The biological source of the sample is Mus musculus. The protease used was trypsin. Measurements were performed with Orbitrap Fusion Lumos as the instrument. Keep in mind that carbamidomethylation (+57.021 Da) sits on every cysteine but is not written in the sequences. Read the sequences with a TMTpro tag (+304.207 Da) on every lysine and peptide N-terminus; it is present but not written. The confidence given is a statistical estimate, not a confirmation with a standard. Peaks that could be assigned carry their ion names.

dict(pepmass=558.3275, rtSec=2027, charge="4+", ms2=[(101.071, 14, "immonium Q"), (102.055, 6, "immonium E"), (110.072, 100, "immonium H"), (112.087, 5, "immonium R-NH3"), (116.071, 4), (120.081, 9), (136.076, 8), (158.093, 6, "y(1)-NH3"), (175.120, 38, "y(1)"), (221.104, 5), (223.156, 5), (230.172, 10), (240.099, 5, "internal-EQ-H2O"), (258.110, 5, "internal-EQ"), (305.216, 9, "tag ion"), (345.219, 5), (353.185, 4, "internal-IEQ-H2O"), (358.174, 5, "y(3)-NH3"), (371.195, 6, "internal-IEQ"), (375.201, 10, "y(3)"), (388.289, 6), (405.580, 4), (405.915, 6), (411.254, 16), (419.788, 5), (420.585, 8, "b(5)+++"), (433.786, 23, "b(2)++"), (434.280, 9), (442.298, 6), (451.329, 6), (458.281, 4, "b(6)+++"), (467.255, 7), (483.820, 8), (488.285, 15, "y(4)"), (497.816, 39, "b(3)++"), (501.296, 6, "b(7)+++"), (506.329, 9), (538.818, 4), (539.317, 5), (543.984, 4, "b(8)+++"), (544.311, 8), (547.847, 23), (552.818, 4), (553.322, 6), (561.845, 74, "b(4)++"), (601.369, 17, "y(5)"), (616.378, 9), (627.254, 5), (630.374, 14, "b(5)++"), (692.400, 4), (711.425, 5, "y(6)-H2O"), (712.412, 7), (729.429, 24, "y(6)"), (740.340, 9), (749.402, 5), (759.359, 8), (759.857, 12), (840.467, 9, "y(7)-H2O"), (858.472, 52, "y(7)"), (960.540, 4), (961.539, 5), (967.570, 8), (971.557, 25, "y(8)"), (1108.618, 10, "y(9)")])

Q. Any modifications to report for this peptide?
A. Negative.

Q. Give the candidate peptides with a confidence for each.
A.
- EKQQHIEQLLAER - almost certain